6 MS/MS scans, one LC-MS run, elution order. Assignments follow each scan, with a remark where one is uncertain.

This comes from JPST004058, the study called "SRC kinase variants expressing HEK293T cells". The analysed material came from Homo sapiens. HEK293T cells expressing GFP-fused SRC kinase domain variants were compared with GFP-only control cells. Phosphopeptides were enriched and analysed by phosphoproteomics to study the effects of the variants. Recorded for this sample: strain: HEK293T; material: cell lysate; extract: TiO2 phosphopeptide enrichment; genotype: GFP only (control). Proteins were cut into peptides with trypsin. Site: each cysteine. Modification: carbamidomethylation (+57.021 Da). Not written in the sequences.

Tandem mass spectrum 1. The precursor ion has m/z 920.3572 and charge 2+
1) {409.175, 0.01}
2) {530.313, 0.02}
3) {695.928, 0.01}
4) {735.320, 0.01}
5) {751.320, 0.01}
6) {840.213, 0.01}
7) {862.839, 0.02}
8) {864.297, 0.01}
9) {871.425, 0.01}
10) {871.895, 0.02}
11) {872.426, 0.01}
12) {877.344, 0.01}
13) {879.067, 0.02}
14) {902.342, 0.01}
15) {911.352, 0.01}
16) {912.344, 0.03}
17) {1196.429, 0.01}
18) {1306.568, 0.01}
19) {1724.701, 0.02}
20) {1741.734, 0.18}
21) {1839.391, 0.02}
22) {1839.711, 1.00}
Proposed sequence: DSAYFSDNDS(ph)EPEKR
Confidence in the match: 25%
Could also be: DS(ph)AYFSDNDSEPEKR (15%); DSAY(ph)FSDNDSEPEKR (15%); DSAYFS(ph)DNDSEPEKR (10%); other (35%)
Identified fragments for the first candidate: 862.839 y14++, 911.352 parent-H2O++, 1724.701 y14, 1839.711 parent

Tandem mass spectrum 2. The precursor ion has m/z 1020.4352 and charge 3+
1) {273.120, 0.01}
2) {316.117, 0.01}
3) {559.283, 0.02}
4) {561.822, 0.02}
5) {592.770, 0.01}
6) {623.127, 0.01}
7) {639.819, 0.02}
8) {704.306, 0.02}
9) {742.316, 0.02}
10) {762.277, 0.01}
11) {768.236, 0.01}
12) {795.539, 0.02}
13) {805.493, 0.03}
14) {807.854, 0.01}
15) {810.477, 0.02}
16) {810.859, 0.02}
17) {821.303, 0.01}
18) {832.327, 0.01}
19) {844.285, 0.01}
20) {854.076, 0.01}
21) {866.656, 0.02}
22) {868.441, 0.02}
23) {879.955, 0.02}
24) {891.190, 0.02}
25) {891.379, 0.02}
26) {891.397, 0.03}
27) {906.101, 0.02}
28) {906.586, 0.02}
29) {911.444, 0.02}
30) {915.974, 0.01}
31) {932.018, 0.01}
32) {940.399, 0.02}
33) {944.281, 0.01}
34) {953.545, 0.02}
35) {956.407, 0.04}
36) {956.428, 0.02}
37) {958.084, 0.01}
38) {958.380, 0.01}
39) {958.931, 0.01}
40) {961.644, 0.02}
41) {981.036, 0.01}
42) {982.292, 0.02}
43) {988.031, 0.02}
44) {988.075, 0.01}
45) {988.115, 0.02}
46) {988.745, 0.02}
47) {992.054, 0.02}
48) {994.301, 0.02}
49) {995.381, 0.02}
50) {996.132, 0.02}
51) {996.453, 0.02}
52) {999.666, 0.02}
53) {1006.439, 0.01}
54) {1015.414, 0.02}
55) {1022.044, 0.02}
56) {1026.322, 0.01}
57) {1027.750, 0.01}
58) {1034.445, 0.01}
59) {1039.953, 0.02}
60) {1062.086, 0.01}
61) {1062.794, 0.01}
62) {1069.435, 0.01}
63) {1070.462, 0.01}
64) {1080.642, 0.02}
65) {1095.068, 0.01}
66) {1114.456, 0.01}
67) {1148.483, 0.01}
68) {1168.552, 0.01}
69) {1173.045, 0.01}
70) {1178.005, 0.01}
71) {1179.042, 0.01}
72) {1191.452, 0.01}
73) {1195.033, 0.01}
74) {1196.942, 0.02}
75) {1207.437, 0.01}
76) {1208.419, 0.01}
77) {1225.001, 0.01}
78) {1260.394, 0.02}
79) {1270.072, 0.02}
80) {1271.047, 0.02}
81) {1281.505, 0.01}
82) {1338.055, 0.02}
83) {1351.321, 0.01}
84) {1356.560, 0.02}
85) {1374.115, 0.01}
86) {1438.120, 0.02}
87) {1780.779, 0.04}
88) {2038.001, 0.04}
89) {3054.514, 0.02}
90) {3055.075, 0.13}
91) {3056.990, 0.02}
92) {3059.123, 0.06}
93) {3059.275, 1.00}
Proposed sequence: NTSSDNSDVEVMPAQSPREDEESS(ph)IQK
Confidence in the match: 30%
Could also be: NTSSDNSDVEVMPAQSPREDEES(ph)SIQK (20%); NTSSDNSDVEVMPAQS(ph)PREDEESSIQK (10%); other (40%)
Identified fragments for the first candidate: 821.303 b8, 956.407 y16++, 1015.414 y8, 1070.462 y18++, 1148.483 b11, 1780.779 y15

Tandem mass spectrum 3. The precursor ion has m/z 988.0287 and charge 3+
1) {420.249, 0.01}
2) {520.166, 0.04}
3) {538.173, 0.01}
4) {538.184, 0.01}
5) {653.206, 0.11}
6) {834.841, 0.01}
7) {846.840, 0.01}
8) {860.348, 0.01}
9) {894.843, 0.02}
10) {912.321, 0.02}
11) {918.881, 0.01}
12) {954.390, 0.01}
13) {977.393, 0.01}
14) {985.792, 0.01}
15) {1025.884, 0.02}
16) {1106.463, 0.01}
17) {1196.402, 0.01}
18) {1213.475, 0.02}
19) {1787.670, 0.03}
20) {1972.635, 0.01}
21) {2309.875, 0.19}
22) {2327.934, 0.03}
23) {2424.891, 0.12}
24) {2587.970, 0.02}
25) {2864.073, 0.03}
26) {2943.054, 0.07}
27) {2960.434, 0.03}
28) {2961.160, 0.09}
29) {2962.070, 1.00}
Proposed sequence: DGDSYDPYDFS(ph)DTEEEMPQVHT(ph)PK
Confidence in the match: 35%
Could also be: DGDSYDPYDFSDT(ph)EEEMPQVHT(ph)PK (20%); other (45%)
Identified fragments for the first candidate: 520.166 b5-H2O, 538.173 b5, 653.206 b6, 918.881 y15-H3PO4++, 1106.463 y18-H3PO4++, 1787.670 y14, 2309.875 y18, 2424.891 y19, 2587.970 y20, 2962.070 parent

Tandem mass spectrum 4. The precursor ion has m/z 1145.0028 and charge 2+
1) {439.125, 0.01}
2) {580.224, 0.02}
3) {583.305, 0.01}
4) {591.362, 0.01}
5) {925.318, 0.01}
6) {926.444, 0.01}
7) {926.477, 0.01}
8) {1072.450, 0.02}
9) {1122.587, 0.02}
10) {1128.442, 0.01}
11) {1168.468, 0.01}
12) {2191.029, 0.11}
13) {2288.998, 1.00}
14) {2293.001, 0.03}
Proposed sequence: S(ph)AAEELDEEIPVSSHYFASK
Confidence in the match: 60%
Could also be: other (40%)
Identified fragments: 439.125 b4, 925.318 b8, 926.444 y8, 2288.998 parent

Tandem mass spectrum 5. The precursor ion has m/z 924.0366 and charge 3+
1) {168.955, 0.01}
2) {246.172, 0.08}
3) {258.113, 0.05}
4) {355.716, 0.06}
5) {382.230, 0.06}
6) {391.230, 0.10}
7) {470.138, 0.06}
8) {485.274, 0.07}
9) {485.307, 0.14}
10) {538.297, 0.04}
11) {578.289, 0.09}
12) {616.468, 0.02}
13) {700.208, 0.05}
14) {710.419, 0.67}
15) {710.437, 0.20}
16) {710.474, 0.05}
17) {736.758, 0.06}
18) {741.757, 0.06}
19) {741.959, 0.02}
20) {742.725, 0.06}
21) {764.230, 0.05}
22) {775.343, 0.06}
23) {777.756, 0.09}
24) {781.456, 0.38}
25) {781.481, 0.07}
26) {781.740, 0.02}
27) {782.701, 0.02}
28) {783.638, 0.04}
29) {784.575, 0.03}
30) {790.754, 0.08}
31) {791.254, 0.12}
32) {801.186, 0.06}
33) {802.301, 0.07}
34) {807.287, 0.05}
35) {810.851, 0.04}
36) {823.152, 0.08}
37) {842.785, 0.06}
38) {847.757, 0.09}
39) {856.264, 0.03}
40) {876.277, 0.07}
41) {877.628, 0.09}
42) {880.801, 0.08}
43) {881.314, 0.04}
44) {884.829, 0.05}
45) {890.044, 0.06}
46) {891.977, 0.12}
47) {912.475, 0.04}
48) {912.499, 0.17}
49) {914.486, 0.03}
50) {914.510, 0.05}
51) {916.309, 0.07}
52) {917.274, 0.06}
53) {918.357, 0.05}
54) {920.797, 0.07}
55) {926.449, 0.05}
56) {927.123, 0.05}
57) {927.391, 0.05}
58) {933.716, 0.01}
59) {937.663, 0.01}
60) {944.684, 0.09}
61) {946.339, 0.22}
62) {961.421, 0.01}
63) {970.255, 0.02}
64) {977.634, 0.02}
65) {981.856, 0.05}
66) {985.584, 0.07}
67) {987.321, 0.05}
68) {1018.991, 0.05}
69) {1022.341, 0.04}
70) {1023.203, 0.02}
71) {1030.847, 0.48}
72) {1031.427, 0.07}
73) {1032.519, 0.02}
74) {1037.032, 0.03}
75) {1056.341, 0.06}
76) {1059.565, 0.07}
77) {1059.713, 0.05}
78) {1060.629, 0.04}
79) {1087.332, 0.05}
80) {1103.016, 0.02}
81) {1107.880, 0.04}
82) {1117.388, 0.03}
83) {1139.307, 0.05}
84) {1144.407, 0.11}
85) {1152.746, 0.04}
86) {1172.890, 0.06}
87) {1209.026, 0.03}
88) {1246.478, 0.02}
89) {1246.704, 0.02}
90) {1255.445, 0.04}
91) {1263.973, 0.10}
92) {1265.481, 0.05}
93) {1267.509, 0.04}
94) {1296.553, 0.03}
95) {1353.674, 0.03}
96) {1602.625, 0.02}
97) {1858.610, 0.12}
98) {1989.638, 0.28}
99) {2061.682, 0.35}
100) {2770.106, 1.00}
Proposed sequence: EDDS(ph)KDNDSESDYMFMAPGAGAIPK
Confidence in the match: 50%
Could also be: EDDSKDNDS(ph)ESDYMFMAPGAGAIPK (25%); EDDSKDNDSES(ph)DYMFMAPGAGAIPK (15%)
Protein's organism: Homo sapiens
Identified fragments for the first candidate: 355.716 y8++, 391.230 y9++, 485.307 y5, 700.208 b12-H2O++, 710.419 y8, 741.757 b13-H3PO4++, 781.456 y9, 781.740 b13-H2O++, 790.754 b13++, 791.254 b13++ iso1, 807.287 b14-H3PO4++, 847.757 b14-NH3++, 856.264 b14++, 912.499 y10, 918.357 parent-NH3+++, 920.797 b15-H2O++, 946.339 b16-H3PO4++, 981.856 b17-H3PO4++, 1022.341 b17-NH3++, 1030.847 b17++, 1059.565 y11, 1107.880 b19++, 1117.388 b10-H3PO4, 1255.445 b23-NH3++, 1263.973 b23++, 1353.674 y13, 1858.610 b15, 1989.638 b16, 2770.106 parent

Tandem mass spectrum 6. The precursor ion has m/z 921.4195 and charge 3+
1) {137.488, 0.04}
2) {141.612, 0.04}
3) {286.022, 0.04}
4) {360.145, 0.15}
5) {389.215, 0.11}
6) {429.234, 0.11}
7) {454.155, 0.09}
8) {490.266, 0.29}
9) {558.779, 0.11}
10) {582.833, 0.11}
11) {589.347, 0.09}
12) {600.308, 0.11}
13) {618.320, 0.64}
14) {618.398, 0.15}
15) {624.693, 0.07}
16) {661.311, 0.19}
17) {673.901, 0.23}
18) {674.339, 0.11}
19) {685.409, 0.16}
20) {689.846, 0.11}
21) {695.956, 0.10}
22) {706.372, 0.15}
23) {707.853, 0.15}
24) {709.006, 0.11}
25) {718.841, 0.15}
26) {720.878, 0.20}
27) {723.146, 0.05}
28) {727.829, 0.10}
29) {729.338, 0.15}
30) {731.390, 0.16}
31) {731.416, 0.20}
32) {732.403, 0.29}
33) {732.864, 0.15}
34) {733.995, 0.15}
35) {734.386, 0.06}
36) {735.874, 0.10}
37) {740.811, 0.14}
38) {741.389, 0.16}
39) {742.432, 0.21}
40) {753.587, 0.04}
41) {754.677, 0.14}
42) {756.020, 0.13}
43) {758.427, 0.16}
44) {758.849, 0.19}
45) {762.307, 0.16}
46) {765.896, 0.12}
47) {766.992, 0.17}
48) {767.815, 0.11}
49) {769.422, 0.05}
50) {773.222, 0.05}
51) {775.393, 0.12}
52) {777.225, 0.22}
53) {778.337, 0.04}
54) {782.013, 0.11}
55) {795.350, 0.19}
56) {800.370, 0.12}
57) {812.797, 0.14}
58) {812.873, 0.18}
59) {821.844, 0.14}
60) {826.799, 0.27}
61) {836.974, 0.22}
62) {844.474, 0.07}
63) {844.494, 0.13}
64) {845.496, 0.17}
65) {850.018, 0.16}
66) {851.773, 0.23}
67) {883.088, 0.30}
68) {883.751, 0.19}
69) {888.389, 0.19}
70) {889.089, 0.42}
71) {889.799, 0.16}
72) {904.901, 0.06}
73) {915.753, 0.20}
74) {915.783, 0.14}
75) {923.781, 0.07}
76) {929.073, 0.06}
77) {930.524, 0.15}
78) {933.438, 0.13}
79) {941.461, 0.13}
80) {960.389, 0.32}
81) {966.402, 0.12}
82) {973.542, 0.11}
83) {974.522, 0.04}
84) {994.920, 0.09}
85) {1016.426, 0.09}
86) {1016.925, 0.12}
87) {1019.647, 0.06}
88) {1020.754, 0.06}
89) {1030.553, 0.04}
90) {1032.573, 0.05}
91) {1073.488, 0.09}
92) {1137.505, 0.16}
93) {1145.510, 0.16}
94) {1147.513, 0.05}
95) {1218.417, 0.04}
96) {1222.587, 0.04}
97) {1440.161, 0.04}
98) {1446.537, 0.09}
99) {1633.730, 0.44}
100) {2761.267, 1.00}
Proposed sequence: TEELIES(ph)PKLESS(ph)EGEIIQTVDR
Confidence in the match: 35%
Could also be: TEELIES(ph)PKLES(ph)SEGEIIQTVDR (30%); TEELIESPKLES(ph)S(ph)EGEIIQTVDR (20%)
Protein's organism: Homo sapiens
Identified fragments for the first candidate: 360.145 b3, 389.215 y3, 490.266 y4, 600.308 y5-H2O, 618.320 y5, 718.841 b12++, 731.416 y6, 844.494 y7, 915.753 parent-NH3+++, 973.542 y8, 1016.426 b17++, 1016.925 b17++ iso1, 1030.553 y9, 1145.510 y19++